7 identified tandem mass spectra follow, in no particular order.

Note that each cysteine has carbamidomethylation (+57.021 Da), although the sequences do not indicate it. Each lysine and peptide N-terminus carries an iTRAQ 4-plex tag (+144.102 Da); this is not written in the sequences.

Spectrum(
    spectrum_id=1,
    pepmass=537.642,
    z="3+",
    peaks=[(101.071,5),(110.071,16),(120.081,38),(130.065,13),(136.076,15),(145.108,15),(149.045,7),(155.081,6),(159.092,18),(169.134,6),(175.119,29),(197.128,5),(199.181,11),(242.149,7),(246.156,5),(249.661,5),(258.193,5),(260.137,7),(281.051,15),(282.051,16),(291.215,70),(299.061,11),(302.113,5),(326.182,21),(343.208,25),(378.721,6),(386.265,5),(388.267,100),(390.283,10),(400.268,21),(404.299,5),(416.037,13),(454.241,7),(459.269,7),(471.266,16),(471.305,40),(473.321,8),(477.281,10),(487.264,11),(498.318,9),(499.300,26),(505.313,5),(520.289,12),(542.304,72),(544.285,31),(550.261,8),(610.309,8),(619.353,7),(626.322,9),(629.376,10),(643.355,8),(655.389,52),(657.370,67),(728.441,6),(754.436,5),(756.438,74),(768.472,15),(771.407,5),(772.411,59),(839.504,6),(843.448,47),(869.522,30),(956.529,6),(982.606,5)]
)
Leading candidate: LAAAWDALIAQPAR (prob. 99%)
Bond coverage: 11 of 13 | Observed mass: 1609.904 Da
Fragment matches: y1 175.119, y2 246.156, y3 343.208, y4 471.266, y5 542.304, y6 655.389, y7 768.472, y8 839.504, b1 258.193, b3 400.268, b4 471.305, b6 772.411, b7 843.448, b8 956.529, y3-NH3 326.182, y4-NH3 454.241, immonium Q 101.071, immonium W 159.092, intact tag 145.108

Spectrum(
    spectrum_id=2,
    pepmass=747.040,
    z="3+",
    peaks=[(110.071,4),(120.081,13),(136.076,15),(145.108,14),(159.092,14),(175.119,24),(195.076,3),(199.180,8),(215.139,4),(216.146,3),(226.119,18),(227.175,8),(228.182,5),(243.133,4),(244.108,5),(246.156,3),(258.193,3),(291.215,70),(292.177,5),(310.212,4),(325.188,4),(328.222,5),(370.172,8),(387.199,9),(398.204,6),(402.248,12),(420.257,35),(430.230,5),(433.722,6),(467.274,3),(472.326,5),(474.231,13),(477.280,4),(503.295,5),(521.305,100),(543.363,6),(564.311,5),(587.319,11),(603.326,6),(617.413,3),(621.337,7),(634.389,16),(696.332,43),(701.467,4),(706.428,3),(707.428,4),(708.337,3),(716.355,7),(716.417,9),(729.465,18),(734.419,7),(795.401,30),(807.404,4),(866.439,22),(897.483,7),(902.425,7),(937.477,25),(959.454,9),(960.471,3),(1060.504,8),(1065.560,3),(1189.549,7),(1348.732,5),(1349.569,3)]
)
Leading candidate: FTTSDVAAIETGWELSPDR (prob. 99%)
Bond coverage: 13 of 18 | Observed mass: 2238.098 Da
Fragment matches: y1 175.119, y3 387.199, y4 474.231, y5 587.319, y6 716.355, y8 959.454, y9 1060.504, y10 1189.549, b1 292.177, b5 696.332, b6 795.401, b7 866.439, b8 937.477, y3-NH3 370.172, immonium F 120.081, immonium W 159.092, intact tag 145.108

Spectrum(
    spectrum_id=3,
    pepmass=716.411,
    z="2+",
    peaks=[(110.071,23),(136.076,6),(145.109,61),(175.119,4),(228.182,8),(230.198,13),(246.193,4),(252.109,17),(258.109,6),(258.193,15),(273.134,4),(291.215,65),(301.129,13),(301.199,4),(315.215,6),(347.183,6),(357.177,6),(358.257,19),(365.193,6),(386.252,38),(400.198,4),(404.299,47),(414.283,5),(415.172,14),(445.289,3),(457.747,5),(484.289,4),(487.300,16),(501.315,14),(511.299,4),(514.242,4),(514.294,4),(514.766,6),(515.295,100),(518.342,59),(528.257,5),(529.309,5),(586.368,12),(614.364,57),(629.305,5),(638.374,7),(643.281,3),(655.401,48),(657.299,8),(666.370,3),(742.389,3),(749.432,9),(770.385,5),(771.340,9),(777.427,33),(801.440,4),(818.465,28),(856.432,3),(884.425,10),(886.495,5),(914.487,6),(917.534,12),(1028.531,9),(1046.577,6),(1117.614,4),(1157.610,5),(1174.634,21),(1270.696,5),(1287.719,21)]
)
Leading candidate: IGAEVYHNLK (prob. 99%)
Bond coverage: 9 of 9 | Observed mass: 1430.807 Da
Fragment matches: y1 291.215, y2 404.299, y3 518.342, y4 655.401, y5 818.465, y6 917.534, y7 1046.577, y8 1117.614, y9 1174.634, b1 258.193, b2 315.215, b3 386.252, b4 515.295, b5 614.364, b6 777.427, b7 914.487, b7++ 457.747, b8 1028.531, b8++ 514.766, y3-NH3 501.315, y4-NH3 638.374, y5-NH3 801.440, y9-NH3 1157.610, a1 230.198, a3 358.257, a4 487.300, a5 586.368, a6 749.432, a7 886.495, internal-HN 252.109, internal-GAE 258.109, internal-YH-CO 273.134, internal-YH 301.129, internal-GAEV 357.177, internal-HNL 365.193, internal-VYH 400.198, internal-YHN 415.172, internal-VYHN 514.242, internal-YHNL 528.257, immonium H 110.071, immonium Y 136.076, intact tag 145.109

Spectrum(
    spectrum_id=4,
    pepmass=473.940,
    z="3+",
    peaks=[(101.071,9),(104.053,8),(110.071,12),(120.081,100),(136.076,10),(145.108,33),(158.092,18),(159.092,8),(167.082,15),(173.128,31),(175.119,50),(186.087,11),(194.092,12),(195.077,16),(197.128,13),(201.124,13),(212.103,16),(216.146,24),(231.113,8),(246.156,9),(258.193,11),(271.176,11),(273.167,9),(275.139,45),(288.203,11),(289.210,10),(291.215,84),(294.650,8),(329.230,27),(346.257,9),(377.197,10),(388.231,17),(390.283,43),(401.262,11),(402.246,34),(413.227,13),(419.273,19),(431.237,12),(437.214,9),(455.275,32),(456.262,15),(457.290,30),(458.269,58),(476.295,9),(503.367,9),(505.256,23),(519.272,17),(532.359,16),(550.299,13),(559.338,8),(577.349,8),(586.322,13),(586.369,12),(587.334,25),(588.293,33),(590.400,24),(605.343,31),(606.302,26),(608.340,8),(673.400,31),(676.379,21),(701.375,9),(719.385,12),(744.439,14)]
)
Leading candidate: VVDFAASLANLR (prob. 99%)
Bond coverage: 8 of 11 | Observed mass: 1418.798 Da
Fragment matches: y1 175.119, y2 288.203, y3 402.246, y5 586.369, y6 673.400, y7 744.439, b3 458.269, b4 605.343, b5 676.379, y1-NH3 158.092, y2-NH3 271.176, y4-H2O 455.275, b4-H2O 587.334, a4 577.349, immonium F 120.081, intact tag 145.108

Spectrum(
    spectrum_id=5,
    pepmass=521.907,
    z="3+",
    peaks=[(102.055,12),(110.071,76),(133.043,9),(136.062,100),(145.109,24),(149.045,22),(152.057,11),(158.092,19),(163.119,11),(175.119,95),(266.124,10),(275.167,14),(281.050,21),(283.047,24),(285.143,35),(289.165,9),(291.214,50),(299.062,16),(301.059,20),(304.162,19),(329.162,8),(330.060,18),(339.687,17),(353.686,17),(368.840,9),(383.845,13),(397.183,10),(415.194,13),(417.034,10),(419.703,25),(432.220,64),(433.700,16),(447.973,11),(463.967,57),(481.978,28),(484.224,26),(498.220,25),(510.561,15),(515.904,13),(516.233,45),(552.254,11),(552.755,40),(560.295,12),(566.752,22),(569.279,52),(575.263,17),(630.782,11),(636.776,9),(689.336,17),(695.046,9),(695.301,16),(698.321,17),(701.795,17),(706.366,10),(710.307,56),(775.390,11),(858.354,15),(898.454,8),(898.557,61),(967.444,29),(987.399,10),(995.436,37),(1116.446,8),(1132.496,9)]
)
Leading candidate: FREECEHQER (prob. 99%)
Bond coverage: 9 of 9 | Observed mass: 1562.699 Da
Fragment matches: y1 175.119, y2 304.162, y3 432.220, y4 569.279, y4++ 285.143, y5 698.321, y6 858.354, y7 987.399, y8 1116.446, y9++ 636.776, b3++ 289.165, b4 706.366, b4++ 353.686, b5++ 433.700, b6 995.436, b6++ 498.220, b7 1132.496, b7++ 566.752, b8++ 630.782, b9++ 695.301, y1-NH3 158.092, y3-NH3 415.194, y4-NH3 552.254, b3-NH3 560.295, b4-NH3 689.336, a6 967.444, precursor-H2O+++ 515.904, precursor-NH3+++ 516.233, internal-HQ 266.124, immonium E 102.055, immonium H 110.071, immonium C(cam) 133.043, intact tag 145.109

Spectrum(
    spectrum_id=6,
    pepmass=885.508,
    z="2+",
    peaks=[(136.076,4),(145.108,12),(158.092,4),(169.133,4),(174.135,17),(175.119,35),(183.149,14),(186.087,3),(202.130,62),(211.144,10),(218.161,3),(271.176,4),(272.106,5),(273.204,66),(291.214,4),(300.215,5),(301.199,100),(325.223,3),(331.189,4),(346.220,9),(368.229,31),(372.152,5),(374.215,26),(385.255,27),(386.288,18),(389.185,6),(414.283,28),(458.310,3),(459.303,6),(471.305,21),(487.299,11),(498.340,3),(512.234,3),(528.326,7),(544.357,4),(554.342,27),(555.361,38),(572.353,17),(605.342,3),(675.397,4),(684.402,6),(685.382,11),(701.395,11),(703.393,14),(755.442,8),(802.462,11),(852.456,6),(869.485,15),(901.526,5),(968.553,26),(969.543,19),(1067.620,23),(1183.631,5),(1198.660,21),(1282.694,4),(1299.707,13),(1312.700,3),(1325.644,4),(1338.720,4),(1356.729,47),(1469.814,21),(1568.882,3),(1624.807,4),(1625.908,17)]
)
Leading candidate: GVIGTMVVNAEGIPIR (prob. 99%)
Bond coverage: 14 of 15 | Observed mass: 1769.001 Da
Fragment matches: y1 175.119, y3 385.255, y4 498.340, y5 555.361, y6 684.402, y7 755.442, y8 869.485, y9 968.553, y10 1067.620, y11 1198.660, y12 1299.707, y13 1356.729, y14 1469.814, y15 1568.882, b1 202.130, b2 301.199, b3 414.283, b4 471.305, b5 572.353, b6 703.393, b7 802.462, b8 901.526, y1-NH3 158.092, y2-NH3 271.176, y3-NH3 368.229, y8-NH3 852.456, y13-H2O 1338.720, b5-H2O 554.342, b6-H2O 685.382, a1 174.135, a2 273.204, a3 386.288, a5 544.357, a6 675.397, internal-IP-CO 183.149, internal-NA 186.087, internal-IP 211.144, internal-NAEG 372.152, internal-GTMV 389.185, intact tag 145.108

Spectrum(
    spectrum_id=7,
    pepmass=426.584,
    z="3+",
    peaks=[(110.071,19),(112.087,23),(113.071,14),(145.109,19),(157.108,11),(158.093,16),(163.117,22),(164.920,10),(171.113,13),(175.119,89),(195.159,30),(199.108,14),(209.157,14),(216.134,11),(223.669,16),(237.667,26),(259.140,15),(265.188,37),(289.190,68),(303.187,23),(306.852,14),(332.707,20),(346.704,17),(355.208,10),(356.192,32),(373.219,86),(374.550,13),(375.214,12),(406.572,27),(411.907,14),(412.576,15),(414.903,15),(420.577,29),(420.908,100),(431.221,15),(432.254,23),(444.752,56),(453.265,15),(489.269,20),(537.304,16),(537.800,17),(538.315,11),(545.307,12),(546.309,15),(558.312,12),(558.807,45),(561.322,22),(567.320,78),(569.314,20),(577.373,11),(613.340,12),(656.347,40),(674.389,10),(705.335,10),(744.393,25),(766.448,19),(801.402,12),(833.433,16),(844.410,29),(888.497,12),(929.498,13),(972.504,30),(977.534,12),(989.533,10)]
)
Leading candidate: KGMSGRPTR (prob. 99%)
Bond coverage: 7 of 8 | Observed mass: 1276.730 Da
Fragment matches: y1 175.119, y3 373.219, y8++ 431.221, b1++ 209.157, b2++ 237.667, b3++ 303.187, b4++ 346.704, b5++ 375.214, b6++ 453.265, y1-H2O 157.108, y1-NH3 158.093, y2-NH3 259.140, y3-H2O 355.208, y3-NH3 356.192, y5-NH3 569.314, y6-NH3 656.347, y8-NH3 844.410, b4-H2O 674.389, b6-NH3 888.497, b6-NH3++ 444.752, a3 577.373, precursor-H2O+++ 420.577, precursor-NH3+++ 420.908, internal-PT-CO 171.113, internal-PT 199.108, immonium R-NH3 112.087, intact tag 145.109

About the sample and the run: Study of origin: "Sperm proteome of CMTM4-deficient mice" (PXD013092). The sample was obtained from Mus musculus. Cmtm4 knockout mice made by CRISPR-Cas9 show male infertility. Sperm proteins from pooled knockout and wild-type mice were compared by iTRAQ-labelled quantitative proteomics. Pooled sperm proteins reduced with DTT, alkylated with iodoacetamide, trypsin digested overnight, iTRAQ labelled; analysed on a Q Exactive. Experimental condition: material: sperm; itraq mix: Cmtm4 knockout and wild type. Protease for the digest: trypsin. MS instrument: Q Exactive.